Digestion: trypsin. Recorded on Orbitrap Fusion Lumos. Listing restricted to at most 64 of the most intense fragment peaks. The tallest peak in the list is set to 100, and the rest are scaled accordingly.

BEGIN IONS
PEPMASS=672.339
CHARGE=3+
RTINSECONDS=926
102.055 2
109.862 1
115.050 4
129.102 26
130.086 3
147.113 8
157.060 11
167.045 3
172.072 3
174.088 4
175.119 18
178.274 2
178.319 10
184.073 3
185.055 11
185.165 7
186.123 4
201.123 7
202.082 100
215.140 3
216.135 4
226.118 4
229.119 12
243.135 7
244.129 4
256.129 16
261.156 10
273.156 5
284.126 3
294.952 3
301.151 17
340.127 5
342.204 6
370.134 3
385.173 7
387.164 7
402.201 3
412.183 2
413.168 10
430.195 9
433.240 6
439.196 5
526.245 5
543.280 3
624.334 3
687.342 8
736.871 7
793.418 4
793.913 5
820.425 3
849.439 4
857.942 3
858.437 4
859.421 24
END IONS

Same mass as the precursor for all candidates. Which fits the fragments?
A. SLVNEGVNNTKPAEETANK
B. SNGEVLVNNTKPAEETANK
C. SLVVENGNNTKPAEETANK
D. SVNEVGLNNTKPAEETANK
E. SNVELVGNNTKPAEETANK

E

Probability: 0.99
Labelled peaks:
ion	m/z
immonium E	102.06
y(1)-H2O	129.10
y(1)-NH3	130.09
y(1)	147.11
int(GN)	172.07
a(2)	174.09
b(2)-H2O	184.07
b(2)-NH3	185.06
int(VE-CO)	201.12
b(2)	202.08
int(EL-CO)	215.14
int(VE)	229.12
int(EL)	243.14
y(2)-NH3	244.13
y(2)	261.16
a(3)	273.16
b(3)-NH3	284.13
b(3)	301.15
int(VEL)	342.20
int(GNNT)	387.16
a(4)	402.20
b(4)-H2O	412.18
b(4)-NH3	413.17
b(4)	430.20
y(4)	433.24
b(5)-NH3	526.25
b(5)	543.28
b(6)-H2O	624.33
y(13)²⁺	687.34
y(14)²⁺	736.87
y(15)²⁺	793.42
y(15)²⁺ 13C	793.91
y(16)²⁺	857.94
y(16)²⁺ 13C	858.44
y(8)	859.42